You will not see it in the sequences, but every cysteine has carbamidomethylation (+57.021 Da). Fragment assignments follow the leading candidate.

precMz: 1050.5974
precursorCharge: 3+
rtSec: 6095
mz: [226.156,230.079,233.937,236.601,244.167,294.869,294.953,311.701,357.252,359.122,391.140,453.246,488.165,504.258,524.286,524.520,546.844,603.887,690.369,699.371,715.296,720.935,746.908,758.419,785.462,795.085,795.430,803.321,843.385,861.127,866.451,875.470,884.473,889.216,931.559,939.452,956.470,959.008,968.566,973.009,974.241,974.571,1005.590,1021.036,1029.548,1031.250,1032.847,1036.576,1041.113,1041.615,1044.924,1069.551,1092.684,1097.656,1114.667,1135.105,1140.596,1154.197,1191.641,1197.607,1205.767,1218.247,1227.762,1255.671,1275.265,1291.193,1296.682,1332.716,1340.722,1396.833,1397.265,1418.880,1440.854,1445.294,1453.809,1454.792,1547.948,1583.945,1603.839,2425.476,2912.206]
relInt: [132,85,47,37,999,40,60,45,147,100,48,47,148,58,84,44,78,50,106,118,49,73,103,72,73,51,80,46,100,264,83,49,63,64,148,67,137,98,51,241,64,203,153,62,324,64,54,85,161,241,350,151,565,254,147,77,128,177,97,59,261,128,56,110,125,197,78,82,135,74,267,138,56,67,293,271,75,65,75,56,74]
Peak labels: no ion series assigned
Candidate peptides: no confident match

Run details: Sample conditions: organism: Montipora capitata; material: skeletal matrix; treatment: non-bleached. Proteins were cut into peptides with trypsin. Recorded with HCD fragmentation (instrument: Q Exactive).